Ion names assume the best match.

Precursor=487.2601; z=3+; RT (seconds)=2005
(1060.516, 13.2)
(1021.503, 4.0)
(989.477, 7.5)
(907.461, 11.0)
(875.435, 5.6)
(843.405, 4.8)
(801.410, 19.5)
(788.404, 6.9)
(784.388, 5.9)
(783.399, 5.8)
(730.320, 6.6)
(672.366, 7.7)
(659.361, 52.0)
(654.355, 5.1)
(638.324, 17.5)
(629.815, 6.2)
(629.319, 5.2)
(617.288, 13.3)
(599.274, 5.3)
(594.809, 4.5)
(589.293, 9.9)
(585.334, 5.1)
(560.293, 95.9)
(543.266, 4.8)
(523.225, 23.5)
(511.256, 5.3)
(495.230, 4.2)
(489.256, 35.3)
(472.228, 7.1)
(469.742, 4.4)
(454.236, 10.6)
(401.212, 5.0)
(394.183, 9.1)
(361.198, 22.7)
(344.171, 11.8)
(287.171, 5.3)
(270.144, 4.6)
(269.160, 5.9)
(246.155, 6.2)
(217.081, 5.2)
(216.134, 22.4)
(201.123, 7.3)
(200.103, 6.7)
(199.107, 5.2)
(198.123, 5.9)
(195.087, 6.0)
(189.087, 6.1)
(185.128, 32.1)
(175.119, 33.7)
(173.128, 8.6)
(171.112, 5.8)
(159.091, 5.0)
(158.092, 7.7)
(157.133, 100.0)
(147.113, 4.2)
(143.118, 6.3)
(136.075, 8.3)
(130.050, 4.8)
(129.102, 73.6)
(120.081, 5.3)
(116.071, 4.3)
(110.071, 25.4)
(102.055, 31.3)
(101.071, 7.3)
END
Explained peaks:
175.12 → y1 +R
361.20 → y2 +W
489.26 → y3 +Q
560.29 → y4 +A
659.36 → y5 +V
788.40 → y6 +E
875.44 → y7 +S
989.48 → y8 +N
1060.52 → y9 +A
594.81 → y10^2 +K
638.32 → y11^2 +S
185.13 → b2 +AL
585.33 → b6
672.37 → b7 +S
801.41 → b8 +E
401.21 → b8^2
158.09 → y1-17
344.17 → y2-17
472.23 → y3-17
543.27 → y4-17
629.32 → y11-18^2
629.82 → y11-17^2
654.36 → b7-18
783.40 → b8-18
784.39 → b8-17
157.13 → a2
143.12 → VA-28 internal
171.11 → VA internal
173.13 → LS-28 internal
189.09 → SE-28 internal
198.12 → SK-18 internal
200.10 → AQ internal
201.12 → LS internal
216.13 → SK internal
217.08 → SE internal
269.16 → SKA-18 internal
287.17 → SKA internal
101.07 → imm(Q)
102.06 → imm(E)
159.09 → imm(W)
Potential peptides:
1) ALSKANSEVAQWR: 0.99
Chemical formula: C63H102N20O20 | Calculated mass: 1458.7579 Da | Mass error: +0.4 ppm | Share of listed intensity explained: 72% | Precursor neutral mass: 1458.758 Da

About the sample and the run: In terms of species, the sample is from Homo sapiens. The study tests whether neural progenitor cells derived from patient induced pluripotent stem cells model a homoplasmic MT-ATP6 mitochondrial DNA mutation, and uses them for phenotype-based drug screening. The proteomics runs profile seven cell samples, each measured as a single unfractionated run and as strong cation exchange fractions. The proteins underwent trypsin digestion. The method of fragmentation was HCD.